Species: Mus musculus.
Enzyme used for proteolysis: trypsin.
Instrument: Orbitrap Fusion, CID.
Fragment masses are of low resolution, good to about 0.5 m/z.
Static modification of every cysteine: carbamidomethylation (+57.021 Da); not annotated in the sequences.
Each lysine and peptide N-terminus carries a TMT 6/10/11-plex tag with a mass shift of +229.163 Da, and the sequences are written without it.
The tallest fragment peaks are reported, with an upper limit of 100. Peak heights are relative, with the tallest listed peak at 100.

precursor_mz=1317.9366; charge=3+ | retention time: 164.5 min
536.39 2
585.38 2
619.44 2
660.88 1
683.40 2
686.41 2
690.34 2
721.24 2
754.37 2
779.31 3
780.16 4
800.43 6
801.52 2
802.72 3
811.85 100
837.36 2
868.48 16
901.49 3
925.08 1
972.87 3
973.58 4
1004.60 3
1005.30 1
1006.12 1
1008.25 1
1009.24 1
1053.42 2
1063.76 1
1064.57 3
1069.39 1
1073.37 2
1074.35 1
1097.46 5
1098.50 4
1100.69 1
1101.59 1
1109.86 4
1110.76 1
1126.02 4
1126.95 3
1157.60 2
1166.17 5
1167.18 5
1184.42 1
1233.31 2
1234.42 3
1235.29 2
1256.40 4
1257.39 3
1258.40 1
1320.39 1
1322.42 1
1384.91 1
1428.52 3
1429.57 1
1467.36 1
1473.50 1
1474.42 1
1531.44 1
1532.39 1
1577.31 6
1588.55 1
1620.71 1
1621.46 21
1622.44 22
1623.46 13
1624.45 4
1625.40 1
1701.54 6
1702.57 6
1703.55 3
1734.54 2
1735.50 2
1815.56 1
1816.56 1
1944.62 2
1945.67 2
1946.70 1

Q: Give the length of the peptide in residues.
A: It has 30 residues.

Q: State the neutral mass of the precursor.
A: 3950.788 Da, where the mass equals 3 times (m/z − 1.00728).

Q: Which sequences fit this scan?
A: ELITNPAESCEDINECLLPGFSCGDFAM[Oxidation]CK [0.99]

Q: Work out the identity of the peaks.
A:
| m/z | ion |
|---|---|
| 811.85 | y12++ |
| 1622.44 | y12+ isotope |
| 1621.46 | y12+ |
| 1702.57 | b13+ isotope |
| 800.43 | b5+ |
| 1701.54 | b13+ |
| 1166.17 | b18++ |
| 1097.46 | b8+ |
| 1126.02 | y17++ |
| 1098.50 | b8+ isotope |
| 972.87 | b15++ |
| 1004.60 | y15++ |
| 901.49 | y5+ |
| 801.52 | b5+ isotope |
| 1233.31 | y8+ |

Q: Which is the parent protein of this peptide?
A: Adhesion G protein-coupled receptor E5 (Adgre5, Q9Z0M6), residues 58 to 87.

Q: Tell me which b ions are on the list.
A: b5, b8, b13, b15 and b18.